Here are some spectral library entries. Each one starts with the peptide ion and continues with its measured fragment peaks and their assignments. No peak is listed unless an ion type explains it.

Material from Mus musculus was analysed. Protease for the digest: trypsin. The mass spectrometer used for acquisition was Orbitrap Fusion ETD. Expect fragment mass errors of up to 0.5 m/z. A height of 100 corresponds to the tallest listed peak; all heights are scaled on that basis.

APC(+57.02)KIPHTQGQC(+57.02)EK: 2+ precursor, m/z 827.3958
457.31	11	b4
552.26	25	b5-H2O
570.21	24	b5
571.23	5	b5 isotope
743.50	14	y12++
749.31	8	y6
783.04	16	y13-H2O++
792.14	17	y13++
804.47	6	b7
818.19	16	precursor-H2O++
850.32	6	y7
905.39	5	b8
987.51	4	y8
1066.45	8	y9-H2O
1084.48	100	y9
1085.47	48	y9 isotope
1197.55	11	y10
1198.69	6	y10 isotope
Certainty: 99%

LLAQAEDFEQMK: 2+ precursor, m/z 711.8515
598.87	85	y10++
626.31	44	b6
655.41	42	y11++
797.30	58	y6
798.21	33	y6 isotope
926.29	100	y7
927.35	44	y7 isotope
997.34	96	y8
998.28	54	y8 isotope
1125.41	29	y9
1196.50	61	y10
1197.47	38	y10 isotope
Certainty: 99%

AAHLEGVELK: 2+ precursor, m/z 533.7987
260.13	14	y2
280.17	16	b3
393.23	10	b4
462.86	100	y8++
498.41	22	y9++
522.34	25	b5
524.62	68	precursor-H2O++
545.24	11	y5
674.29	25	y6
675.29	9	y6 isotope
787.39	29	y7
788.34	12	y7 isotope
807.37	33	b8
808.36	15	b8 isotope
Certainty: 99%